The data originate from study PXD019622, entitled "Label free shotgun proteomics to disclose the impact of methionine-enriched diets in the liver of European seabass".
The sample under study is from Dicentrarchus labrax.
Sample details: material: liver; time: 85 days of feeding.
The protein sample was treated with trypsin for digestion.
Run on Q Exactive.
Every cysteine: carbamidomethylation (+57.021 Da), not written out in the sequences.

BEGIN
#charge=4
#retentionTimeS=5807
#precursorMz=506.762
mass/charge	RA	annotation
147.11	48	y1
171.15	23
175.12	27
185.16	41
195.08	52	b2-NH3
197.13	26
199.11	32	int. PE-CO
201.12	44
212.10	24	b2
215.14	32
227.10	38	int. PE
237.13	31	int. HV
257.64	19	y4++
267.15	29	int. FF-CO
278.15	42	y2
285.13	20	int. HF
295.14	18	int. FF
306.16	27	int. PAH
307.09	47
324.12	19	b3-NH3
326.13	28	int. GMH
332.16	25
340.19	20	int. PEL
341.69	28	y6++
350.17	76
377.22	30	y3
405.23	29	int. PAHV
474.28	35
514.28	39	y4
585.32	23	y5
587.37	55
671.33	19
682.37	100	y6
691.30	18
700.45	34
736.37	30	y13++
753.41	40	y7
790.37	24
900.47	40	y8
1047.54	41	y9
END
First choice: NPELVVGMHFFAPAHVMK
Confidence in the match: 99%
Elemental formula: C94H142N24O22S2
Calculated monoisotopic mass: 2023.0172 Da
Matched intensity: 62%
Cleavages seen: 11 of 17
Protein match: Peroxisomal bifunctional enzyme (ehhadh, A0A8C4NT06)
Location: 420-437
Taxon: Dicentrarchus labrax
Measured neutral mass: 2023.019 Da
Residues the ladder does not order: N1-P2, E3-V5, V6-H9